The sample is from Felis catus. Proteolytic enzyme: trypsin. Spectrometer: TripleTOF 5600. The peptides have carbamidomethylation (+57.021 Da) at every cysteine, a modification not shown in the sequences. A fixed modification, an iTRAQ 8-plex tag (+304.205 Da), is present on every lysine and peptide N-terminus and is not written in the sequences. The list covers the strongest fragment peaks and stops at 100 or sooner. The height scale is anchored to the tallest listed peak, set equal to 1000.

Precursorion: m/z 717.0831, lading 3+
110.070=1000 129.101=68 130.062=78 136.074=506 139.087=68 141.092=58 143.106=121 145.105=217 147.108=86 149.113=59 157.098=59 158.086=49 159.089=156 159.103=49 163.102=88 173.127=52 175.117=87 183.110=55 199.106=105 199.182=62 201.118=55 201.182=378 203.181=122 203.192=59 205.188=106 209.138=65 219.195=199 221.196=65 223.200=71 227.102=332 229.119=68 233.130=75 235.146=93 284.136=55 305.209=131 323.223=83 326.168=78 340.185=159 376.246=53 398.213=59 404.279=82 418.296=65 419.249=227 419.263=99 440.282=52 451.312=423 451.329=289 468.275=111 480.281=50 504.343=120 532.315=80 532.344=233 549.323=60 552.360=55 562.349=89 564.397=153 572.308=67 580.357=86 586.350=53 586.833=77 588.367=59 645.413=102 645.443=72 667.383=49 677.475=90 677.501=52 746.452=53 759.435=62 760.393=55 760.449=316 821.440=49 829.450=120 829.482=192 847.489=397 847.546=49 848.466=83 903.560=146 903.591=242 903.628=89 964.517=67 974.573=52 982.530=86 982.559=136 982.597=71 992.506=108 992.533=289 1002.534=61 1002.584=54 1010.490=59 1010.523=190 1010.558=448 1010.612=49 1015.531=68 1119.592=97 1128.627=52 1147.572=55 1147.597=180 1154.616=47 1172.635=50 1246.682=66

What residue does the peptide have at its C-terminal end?
K = lysine.

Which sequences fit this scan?
NLLDSYHVPELIK (confidence 99%)

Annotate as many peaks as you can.
110.070 -> immonium H; 136.074 -> immonium Y; 1010.558 -> b6; 451.312 -> y1; 847.489 -> b5; 227.102 -> int(PE); 760.449 -> b4; 992.533 -> b6-H2O; 903.591 -> y5; 532.344 -> b2; 419.249 -> b1; 829.482 -> b5-H2O; 1147.597 -> b7; 340.185 -> int(PEL); 564.397 -> y2; 305.209 -> tag ion; 504.343 -> a2; 199.106 -> int(PE-CO); 645.413 -> b3; 677.475 -> y3; 326.168 -> int(VPE); 229.119 -> int(LD); 1246.682 -> b8

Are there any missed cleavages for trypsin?
No missed cleavages.